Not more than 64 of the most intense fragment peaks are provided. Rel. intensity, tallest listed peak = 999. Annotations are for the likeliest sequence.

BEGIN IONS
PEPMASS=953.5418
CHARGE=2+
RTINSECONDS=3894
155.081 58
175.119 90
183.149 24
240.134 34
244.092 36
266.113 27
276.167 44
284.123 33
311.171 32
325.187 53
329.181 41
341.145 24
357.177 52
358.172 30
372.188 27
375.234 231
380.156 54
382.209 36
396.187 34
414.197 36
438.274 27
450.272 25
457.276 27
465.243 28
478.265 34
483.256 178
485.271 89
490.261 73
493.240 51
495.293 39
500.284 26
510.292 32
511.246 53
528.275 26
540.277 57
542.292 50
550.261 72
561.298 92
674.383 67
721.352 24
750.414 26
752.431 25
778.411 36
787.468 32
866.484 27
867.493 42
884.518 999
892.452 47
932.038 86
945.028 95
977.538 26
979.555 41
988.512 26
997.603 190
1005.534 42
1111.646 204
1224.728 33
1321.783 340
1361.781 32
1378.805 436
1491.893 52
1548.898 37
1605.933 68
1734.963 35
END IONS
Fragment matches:
y8	884.52
y13	1378.81
y12	1321.78
y3	375.23
y10	1111.65
y9	997.60
p-17^2	945.03
y5	561.30
y1	175.12
y4	490.26
y16	1605.93
y6	674.38
GP internal	155.08
b5-17	511.25
PLN internal	325.19
EGGL internal	357.18
y14	1491.89
b9-17	892.45
y2	276.17
y8-17	867.49
b10-17	1005.53
y15	1548.90
GPLN internal	382.21
b8-17	778.41
EGG internal	244.09
y17	1734.96
y11	1224.73
b2-17	284.12
PLLAD internal	510.29
y7	787.47
y13-17	1361.78
b3	358.17
PLNI internal	438.27
b17^2	866.48
a5	500.28
b5	528.28
b3-17	341.15
Rank 1: (carb)-KEGGLGPLNIPLLADVTR - 0.99
PTMs: carbamylation on the N-terminus
Precursor mass error: +0.4 ppm
Cleavages seen: 17 of 17
Protein: Peroxiredoxin-2 (PRDX2, P32119)
Protein positions: 92-109
Observed mass: 1905.069 Da
Order not fixed by the main ion series: none

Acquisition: Organism of origin: Homo sapiens. Sample conditions: material: lung tissue; clinical group: lung squamous cell carcinoma tumor; method: label-free LC-MS/MS, Q Exactive, basic reversed-phase fractionation; fraction: bRPLC fraction 03. Cleavage enzyme: trypsin. Fragmented by HCD.